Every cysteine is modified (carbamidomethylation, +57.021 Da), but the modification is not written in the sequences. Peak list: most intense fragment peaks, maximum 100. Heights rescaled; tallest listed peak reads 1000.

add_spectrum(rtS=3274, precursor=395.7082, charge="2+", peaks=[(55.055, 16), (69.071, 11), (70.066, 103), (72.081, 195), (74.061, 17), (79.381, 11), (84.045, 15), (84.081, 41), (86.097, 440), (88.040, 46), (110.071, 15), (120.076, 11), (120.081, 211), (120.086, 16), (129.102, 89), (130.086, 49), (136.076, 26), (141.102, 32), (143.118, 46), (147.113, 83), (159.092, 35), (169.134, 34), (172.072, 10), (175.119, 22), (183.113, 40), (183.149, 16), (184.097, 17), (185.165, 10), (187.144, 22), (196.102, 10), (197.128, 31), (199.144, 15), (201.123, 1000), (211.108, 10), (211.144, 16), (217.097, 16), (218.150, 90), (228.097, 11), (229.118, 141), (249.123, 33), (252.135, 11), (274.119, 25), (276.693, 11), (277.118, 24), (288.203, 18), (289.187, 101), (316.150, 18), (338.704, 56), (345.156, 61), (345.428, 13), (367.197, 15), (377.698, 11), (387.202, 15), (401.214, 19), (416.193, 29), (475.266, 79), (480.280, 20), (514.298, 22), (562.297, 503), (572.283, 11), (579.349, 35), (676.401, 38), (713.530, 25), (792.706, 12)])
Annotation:
  147.11 y1
  218.15 y2
  289.19 y3
  475.27 y4
  562.30 y5
  229.12 b2
  316.15 b3
  129.10 y1-H2O
  130.09 y1-NH3
  211.11 b2-H2O
  88.04 a1
  201.12 a2
  274.12 int SW
  345.16 int SWA
  387.20 int LSW
  416.19 int SWAA
  84.08 immonium K-NH3
  86.10 immonium L/I
  159.09 immonium W
Best hit: DLSWAAK (98%)
Formula: C36H55N9O11
Calculated mass: 789.4021 Da
Cleavages seen: 5 of 6
Protein's organism: Cryptococcus neoformans
Precursor neutral mass: 789.402 Da
Probable second peptide in the scan: IPVLYGK (2+), giving b2 211.14, y3 367.20, y4 480.28, y5 579.35, y6 676.40

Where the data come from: The sample originates from Cryptococcus neoformans VNI. Cells were broken by bead beating in lysis buffer and the cytoplasmic extract was cleaned on a concentrator gel. Proteins were reduced, alkylated and digested in-gel with trypsin. Label-free nanoLC-MS/MS was run on an EASY-nLC1000 with a Q Exactive HF. The sample: strain: clinical isolate 2807 (VNI); material: cytoplasmic protein extract of yeast cells; medium: minimal medium. Proteolysis: trypsin. Mass spectrometer: Q Exactive HF.